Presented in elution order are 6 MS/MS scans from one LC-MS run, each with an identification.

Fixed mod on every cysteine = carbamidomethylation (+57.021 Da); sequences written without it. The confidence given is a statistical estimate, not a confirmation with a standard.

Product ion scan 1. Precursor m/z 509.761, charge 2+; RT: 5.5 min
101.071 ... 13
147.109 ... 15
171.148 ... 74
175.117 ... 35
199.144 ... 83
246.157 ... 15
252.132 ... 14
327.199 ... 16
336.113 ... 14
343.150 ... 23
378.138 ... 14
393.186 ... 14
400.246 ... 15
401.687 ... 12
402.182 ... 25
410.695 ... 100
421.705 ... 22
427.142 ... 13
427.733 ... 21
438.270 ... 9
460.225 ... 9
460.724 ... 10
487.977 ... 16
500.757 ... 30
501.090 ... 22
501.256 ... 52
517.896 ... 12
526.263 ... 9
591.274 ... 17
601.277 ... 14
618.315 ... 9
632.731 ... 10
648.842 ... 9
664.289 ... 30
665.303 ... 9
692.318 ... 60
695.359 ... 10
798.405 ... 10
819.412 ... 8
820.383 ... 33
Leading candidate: VVQTDETAR (almost certain)
Modifications: none
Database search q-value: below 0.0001
Peaks accounted for: 175.117 y1, 246.157 y2, 591.274 y5, 692.318 y6, 820.383 y7, 410.695 y7^2, 460.225 y8^2, 199.144 b2, 327.199 b3, 401.687 y7-H2O^2, 402.182 y7-NH3^2, 171.148 a2, 500.757 precursor-H2O^2, 501.256 precursor-NH3^2, 101.071 imm Q, 460.724 y8^2+i

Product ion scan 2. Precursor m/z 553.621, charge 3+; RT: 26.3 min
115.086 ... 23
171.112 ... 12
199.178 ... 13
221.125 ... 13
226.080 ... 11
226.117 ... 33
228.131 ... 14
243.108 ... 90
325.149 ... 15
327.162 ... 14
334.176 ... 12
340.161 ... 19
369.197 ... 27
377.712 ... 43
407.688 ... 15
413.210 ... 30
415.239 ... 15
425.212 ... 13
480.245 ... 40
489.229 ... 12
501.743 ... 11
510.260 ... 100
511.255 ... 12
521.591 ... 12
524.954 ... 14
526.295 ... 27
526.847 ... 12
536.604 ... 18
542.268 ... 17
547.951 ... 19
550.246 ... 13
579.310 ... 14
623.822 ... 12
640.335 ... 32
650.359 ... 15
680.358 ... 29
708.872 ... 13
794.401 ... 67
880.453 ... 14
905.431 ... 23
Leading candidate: NQVALNPQNTVFDAK (almost certain)
Modifications: none
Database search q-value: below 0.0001
Peaks accounted for: 480.245 y4, 579.310 y5, 680.358 y6, 794.401 y7, 510.260 y9^2, 623.822 y11^2, 708.872 y13^2, 243.108 b2, 413.210 b4, 526.295 b5, 640.335 b6, 905.431 y8-NH3, 501.743 y9-NH3^2, 226.080 b2-NH3, 325.149 b3-NH3, 171.112 internal VA, 226.117 internal PQ, 228.131 internal QV, 340.161 internal NPQ

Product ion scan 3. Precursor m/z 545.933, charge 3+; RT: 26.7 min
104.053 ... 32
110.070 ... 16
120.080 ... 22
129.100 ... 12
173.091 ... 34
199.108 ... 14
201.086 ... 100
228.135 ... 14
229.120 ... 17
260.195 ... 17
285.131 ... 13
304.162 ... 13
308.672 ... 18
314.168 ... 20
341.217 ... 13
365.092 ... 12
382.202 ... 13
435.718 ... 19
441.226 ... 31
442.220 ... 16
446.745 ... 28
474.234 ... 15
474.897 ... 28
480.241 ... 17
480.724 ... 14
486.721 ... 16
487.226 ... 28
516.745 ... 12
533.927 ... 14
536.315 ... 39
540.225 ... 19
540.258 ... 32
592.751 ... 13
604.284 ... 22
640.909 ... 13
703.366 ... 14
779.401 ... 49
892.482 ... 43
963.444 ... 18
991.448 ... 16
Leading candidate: DDLGDDLLQDFIEK (highly likely)
Modifications: none
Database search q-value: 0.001
Peaks accounted for: 536.315 y4, 779.401 y6, 892.482 y7, 446.745 y7^2, 703.366 y12^2, 540.258 precursor-NH3^3, 120.080 imm F

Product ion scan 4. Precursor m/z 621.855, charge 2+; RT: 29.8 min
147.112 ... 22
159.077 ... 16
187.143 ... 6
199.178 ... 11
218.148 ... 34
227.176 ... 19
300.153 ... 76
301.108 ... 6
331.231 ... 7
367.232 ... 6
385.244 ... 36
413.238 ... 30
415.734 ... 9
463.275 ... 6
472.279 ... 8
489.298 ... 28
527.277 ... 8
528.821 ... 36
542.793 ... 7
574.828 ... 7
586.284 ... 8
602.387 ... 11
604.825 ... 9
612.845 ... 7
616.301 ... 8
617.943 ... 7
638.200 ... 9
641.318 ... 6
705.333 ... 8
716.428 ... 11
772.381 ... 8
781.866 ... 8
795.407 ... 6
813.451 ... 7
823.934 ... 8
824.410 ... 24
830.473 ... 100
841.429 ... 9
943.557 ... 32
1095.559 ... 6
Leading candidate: ADLINNLGTIAK (almost certain)
Modifications: none
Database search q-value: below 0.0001
Peaks accounted for: 147.112 y1, 218.148 y2, 331.231 y3, 489.298 y5, 602.387 y6, 716.428 y7, 830.473 y8, 415.734 y8^2, 943.557 y9, 472.279 y9^2, 528.821 y10^2, 300.153 b3, 413.238 b4, 527.277 b5, 641.318 b6, 813.451 y8-NH3, 463.275 y9-H2O^2, 159.077 a2, 385.244 a4, 612.845 precursor-H2O^2

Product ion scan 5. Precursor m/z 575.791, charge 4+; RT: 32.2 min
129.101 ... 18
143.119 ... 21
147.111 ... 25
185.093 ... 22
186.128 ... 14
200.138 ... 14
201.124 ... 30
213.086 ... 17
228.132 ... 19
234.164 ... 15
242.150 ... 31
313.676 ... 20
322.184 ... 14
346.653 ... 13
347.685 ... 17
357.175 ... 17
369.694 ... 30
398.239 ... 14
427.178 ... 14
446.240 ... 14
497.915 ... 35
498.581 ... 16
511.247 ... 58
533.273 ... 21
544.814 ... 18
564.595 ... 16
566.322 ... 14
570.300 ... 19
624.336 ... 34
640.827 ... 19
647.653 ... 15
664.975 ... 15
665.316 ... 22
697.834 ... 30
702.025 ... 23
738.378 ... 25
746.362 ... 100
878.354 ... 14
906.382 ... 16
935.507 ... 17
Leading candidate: APEVNLNAPDVDVHGPDWNLK (highly likely)
Modifications: none
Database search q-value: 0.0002
Peaks accounted for: 147.111 y1, 533.273 y9^2, 697.834 y12^2, 746.362 y13^2, 497.915 y13^3, 511.247 b5, 624.336 b6, 738.378 b7, 129.101 y1-H2O, 427.178 internal PDVD

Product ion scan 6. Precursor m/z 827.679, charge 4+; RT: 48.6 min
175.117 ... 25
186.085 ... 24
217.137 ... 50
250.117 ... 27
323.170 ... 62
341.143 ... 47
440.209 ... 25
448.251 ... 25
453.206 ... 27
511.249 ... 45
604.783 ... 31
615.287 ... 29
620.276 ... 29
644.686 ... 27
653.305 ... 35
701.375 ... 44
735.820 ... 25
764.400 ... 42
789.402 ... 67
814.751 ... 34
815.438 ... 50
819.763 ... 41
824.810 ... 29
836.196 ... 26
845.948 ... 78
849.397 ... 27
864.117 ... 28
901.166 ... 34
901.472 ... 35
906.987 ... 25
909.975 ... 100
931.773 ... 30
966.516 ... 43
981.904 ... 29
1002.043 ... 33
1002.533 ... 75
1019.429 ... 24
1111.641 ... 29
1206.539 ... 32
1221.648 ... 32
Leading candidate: GAGTVFDAFPDQVAIQLNDTHPALAIPELMR (highly likely)
Modifications: none
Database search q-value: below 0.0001
Peaks accounted for: 175.117 y1, 323.170 y5^2, 789.402 y14^2, 845.948 y15^2, 909.975 y16^2, 966.516 y17^2, 644.686 y17^3, 1002.043 y18^2, 701.375 y19^3, 1221.648 y22^2, 814.751 y22^3, 186.085 b3, 1206.539 b12, 901.472 y16-NH3^2, 341.143 internal PDQ, 440.209 internal PDQV, 511.249 internal PDQVA

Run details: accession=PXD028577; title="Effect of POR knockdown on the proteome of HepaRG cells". This sample is of Homo sapiens origin. Sample details: strain: HepaRG; material: differentiated HepaRG cells. Peptides were produced with trypsin as the protease. Run on 6550 iFunnel Q-TOF LC/MS.